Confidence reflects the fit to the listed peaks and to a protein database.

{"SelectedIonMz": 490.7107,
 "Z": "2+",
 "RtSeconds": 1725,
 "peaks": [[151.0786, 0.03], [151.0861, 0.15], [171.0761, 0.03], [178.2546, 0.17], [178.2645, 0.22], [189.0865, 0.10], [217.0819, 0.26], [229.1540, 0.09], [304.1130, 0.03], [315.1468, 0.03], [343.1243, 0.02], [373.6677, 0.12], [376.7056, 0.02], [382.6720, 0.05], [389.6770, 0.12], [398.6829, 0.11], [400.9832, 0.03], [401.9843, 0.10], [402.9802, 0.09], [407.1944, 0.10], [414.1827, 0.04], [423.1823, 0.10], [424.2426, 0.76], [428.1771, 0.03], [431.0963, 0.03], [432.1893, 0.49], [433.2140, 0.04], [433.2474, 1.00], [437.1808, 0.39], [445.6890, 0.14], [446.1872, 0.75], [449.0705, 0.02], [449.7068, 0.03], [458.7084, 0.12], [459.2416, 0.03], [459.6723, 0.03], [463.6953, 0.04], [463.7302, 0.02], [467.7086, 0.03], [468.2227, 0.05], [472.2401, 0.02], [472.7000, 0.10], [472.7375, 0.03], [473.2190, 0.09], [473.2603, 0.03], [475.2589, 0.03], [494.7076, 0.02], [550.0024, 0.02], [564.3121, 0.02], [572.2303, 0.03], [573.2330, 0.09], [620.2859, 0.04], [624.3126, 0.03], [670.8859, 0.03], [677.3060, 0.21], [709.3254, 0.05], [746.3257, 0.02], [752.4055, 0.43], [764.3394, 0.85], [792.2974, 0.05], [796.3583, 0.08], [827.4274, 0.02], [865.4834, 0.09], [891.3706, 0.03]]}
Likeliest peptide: SESGFHM[+15.9949]VA, 99%
Modified residues: oxidation on M7
Formula: C41H61N11O15S
Calculated monoisotopic mass: 979.4069 Da
Cleavages seen: 6 of 8
Protein match: BTB/POZ domain-containing protein KCTD12 (KCTD12, Q96CX2)
Precursor neutral mass: 979.407 Da
Stretches of unproven order: S1-E2, H6-M7
Fragment assignments: 473.2190: y4, 620.2859: y5, 677.3060: y6, 764.3394: y7, 382.6720: y7^2, 217.0819: b2, 304.1130: b3, 792.2974: b7, 891.3706: b8, 446.1872: b8^2, 746.3257: y7-H2O, 373.6677: y7-H2O^2, 343.1243: b4-H2O, 437.1808: b8-H2O^2, 189.0865: a2, 458.7084: precursor-CH4SO^2

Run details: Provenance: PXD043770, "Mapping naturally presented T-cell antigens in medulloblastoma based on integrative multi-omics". The sample was obtained from Homo sapiens. Recorded for this sample: material: brain tumor tissue; clinical group: medulloblastoma; extract: HLA class I immunoprecipitation (W6/32). Data were acquired on peptides that had not been treated with a protease. Mass spectrometer Orbitrap Fusion Lumos, fragmentation CID.